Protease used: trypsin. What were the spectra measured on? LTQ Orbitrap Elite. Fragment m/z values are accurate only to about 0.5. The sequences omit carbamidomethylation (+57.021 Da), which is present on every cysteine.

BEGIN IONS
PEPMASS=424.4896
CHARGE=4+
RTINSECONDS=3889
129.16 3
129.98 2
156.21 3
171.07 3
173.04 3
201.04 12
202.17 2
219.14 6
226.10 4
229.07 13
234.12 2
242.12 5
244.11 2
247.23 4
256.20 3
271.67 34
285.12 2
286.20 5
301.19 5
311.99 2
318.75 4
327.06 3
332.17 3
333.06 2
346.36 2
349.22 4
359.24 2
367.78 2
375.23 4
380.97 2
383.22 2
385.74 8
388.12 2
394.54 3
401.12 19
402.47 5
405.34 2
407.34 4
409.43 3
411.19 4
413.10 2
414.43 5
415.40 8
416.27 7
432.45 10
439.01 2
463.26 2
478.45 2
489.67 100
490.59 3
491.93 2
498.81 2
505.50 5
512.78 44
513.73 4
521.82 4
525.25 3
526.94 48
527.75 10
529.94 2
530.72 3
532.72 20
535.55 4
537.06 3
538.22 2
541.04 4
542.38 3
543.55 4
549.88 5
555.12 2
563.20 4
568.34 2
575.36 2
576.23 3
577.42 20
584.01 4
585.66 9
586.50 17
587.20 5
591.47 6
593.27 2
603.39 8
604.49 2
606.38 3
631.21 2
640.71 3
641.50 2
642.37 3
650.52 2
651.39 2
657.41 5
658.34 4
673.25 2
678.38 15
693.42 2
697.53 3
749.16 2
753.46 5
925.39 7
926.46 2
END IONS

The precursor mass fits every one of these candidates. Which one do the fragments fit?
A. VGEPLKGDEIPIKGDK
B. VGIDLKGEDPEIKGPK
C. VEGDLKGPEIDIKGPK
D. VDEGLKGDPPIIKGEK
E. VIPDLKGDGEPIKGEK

VEGDLKGPEIDIKGPK, choice C. Ion matches (b and y): 11 for A, 10 for B, 22 for C, 10 for D and 7 for E.

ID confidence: 0.99
Peak labels: 244.11 is y(2), 301.19 is y(3), 542.38 is y(5), 271.67 is y(5)^2, 657.41 is y(6), 432.45 is y(12)^3, 489.67 is y(14)^3, 532.72 is y(15)^3, 229.07 is b(2), 286.20 is b(3), 401.12 is b(4), 642.37 is b(6), 925.39 is b(9), 577.42 is b(11)^2, 201.04 is a(2), 526.94 is y(10)^2 or y(15)-18^3, 926.46 is b(9) iso1